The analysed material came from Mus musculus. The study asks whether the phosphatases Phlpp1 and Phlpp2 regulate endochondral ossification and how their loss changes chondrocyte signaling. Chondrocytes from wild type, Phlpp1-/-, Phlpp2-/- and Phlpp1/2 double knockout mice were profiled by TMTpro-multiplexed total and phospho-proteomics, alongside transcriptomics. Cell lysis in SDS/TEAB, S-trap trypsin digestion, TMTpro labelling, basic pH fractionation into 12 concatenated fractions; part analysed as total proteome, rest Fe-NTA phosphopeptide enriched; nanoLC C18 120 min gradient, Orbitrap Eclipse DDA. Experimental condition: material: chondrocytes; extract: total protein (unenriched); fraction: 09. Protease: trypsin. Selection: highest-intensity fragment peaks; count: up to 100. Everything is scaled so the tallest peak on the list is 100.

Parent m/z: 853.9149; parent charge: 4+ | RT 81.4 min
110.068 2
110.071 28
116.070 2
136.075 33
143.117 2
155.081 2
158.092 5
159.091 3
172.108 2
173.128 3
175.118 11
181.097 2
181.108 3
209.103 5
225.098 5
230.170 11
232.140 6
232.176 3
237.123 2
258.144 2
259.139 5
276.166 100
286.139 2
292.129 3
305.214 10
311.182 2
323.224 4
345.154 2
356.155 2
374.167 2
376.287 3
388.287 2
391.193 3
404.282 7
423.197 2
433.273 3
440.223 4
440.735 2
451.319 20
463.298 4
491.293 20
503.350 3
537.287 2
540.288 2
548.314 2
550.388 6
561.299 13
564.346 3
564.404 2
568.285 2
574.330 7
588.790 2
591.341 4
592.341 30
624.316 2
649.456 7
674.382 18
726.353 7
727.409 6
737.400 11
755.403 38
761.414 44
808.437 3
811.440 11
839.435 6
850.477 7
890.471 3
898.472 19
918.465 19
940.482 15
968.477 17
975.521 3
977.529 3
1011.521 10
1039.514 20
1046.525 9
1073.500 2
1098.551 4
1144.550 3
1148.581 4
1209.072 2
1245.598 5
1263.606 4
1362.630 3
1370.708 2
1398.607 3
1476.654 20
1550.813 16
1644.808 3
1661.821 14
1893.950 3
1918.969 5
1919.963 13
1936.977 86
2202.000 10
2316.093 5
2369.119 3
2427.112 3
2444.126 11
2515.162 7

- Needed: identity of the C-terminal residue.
  Arginine [R].

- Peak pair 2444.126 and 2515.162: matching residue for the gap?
  For a gap of 71.036, the match is alanine (A), with residue mass 71.037.

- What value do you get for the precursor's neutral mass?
  Using (m/z − 1.00728) × 4, the mass is 3411.630 Da.

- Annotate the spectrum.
    175.12 y1
  276.17 y2
  391.19 y3
  561.30 y5
  674.38 y6
  761.41 y7
  898.47 y8
  1098.55 y10
  1936.98 y18
  491.29 b1
  592.34 b2
  755.40 b3
  918.47 b4
  1046.53 b5
  1476.65 b9
  2202.00 b16
  2444.13 b18
  2515.16 b19
  158.09 y1-NH3
  259.14 y2-NH3
  374.17 y3-NH3
  440.74 y8-H2O++
  1918.97 y18-H2O
  1919.96 y18-NH3
  574.33 b2-H2O
  2427.11 b18-NH3
  463.30 a1
  564.35 a2
  727.41 a3
  890.47 a4
  155.08 internal PG
  181.11 internal AH-CO
  209.10 internal AH
  225.10 internal HS
  258.14 internal SLG
  286.14 internal GLD
  292.13 internal YQ
  311.18 internal PGR
  440.22 internal PGRE
  568.29 internal PGREQ
  110.07 imm. H
  136.08 imm. Y
  159.09 imm. W
  305.21 cleaved tag

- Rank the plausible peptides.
  [TMTpro]-WTYYQAEDDPGREQTGLEAHSLGLDTR - 99%